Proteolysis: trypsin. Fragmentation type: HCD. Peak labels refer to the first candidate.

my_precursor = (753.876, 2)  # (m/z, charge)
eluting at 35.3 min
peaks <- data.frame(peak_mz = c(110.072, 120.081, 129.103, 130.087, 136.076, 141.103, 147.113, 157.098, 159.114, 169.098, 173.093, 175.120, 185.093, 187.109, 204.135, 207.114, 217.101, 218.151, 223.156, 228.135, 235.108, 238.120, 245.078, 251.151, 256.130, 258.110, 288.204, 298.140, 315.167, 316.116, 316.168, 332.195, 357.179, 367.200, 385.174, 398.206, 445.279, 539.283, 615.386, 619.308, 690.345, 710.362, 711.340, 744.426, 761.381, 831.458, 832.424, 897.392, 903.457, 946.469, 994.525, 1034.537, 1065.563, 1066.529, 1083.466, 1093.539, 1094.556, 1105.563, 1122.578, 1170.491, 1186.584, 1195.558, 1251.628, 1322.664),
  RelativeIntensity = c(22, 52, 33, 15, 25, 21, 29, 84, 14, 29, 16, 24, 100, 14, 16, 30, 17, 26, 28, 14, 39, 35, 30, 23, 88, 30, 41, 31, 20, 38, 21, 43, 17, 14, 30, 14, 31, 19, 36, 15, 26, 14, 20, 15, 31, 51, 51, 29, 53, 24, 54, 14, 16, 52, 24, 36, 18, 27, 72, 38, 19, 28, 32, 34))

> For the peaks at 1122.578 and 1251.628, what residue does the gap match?
For a gap of 129.050, the match is glutamate (E), with residue mass 129.043.

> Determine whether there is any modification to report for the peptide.
None.

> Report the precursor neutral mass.
Applying (m/z − 1.00728) × 2 yields 1505.737 Da.

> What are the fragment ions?
- 185.093: b2
- 256.130: b3
- 157.098: a2
- 1122.578: y11
- 994.525: y9
- 831.458: y8
- 332.195: y3
- 615.386: y6
- 238.120: b3-H2O
- 1322.664: y13
- 129.103: y1-H2O
- 1251.628: y12
- 445.279: y4
- 298.140: int. PAE
- 258.110: int. AEG
- 385.174: b4
- 147.113: y1
- 169.098: int. PA
- 1105.563: y11-NH3
- 218.151: y2
- 136.076: Y immonium
- 141.103: int. PA-CO
- 315.167: y3-NH3
- 357.179: a4
- 1065.563: y10
- 130.087: y1-NH3
- 744.426: y7
- 228.135: a3
- 710.362: y14 2+

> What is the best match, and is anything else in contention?
#1 SPAEGAYSEGLLNAK [firm, 99%]
Probably mixed in: FSVSGEGEGDATYGK (2+), giving y2 204.135, b2 235.108, y3 367.200, y5 539.283, y11 1083.466, y12 1170.491